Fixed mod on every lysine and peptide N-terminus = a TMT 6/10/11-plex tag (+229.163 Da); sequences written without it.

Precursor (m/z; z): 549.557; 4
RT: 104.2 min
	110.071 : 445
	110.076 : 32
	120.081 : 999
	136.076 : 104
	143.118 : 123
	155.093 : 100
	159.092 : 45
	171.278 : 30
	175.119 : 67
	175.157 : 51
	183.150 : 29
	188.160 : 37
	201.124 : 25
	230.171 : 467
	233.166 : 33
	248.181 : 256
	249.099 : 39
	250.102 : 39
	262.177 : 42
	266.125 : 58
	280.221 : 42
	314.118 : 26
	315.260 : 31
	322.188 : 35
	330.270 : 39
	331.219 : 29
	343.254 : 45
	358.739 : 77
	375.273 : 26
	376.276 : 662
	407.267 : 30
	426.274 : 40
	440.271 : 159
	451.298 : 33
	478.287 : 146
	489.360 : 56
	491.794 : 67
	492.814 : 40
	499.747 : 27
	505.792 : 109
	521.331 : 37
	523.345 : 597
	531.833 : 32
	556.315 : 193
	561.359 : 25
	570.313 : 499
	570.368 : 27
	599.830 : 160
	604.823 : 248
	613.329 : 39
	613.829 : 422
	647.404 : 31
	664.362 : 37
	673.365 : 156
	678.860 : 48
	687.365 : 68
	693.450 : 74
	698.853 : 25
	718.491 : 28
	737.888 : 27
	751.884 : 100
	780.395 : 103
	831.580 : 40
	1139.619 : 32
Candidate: KEYMESFEGIFK
Confidence: 0.99
Cleavages seen: 10 of 11
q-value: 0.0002
Protein match: Pre-mRNA-splicing factor CWC22 homolog (CWC22, Q9HCG8)
Location: 519-530
Protein's organism: Homo sapiens
Fragment ions: Imm-F (120.081), Imm-Y (136.076), intact tag (230.171), y2++ (262.177), b2++ (358.739), y1 (376.276), b3++ (440.271), b4++ (505.792), y2 (523.345), b5++ (570.313), b6-H2O++ (604.823), b6++ (613.829), b7++ (687.365), y4 (693.450), b8++ (751.884), b9++ (780.395), b5 (1139.619)

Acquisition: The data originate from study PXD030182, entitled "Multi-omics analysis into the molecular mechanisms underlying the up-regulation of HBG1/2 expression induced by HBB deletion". The sample comes from Homo sapiens. Conditions of this sample: strain: HUDEP2; material: cells; mixed conditions: wild type and HBB knockout. Protease: trypsin. Tandem mass spectra were obtained on LTQ Orbitrap by means of HCD fragmentation.